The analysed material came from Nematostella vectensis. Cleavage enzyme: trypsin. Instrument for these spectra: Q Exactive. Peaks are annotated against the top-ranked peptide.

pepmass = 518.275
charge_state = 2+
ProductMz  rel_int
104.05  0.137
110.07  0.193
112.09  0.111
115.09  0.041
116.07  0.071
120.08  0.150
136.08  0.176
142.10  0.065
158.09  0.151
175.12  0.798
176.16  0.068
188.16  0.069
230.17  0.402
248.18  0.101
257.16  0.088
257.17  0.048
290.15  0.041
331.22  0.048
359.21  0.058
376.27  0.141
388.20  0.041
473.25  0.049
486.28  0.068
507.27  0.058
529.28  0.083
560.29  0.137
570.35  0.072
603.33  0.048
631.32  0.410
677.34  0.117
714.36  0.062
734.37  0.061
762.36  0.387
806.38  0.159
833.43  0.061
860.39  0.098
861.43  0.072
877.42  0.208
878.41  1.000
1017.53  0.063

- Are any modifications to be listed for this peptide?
  Yes, the peptide carries a TMT 6/10/11-plex tag on the N-terminus.

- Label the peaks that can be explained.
  104.05 = imm M; 112.09 = imm R-NH3; 158.09 = y1-NH3; 175.12 = y1; 230.17 = whole tag; 257.16 = y2-NH3; 331.22 = a1; 359.21 = b1; 388.20 = y3-NH3; 473.25 = b2; 560.29 = b3; 603.33 = a4; 631.32 = b4; 677.34 = y6; 734.37 = a5; 762.36 = b5; 833.43 = a6; 861.43 = b6

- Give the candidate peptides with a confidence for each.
  [TMT6plex]-ENSAMVR (confidence 99%)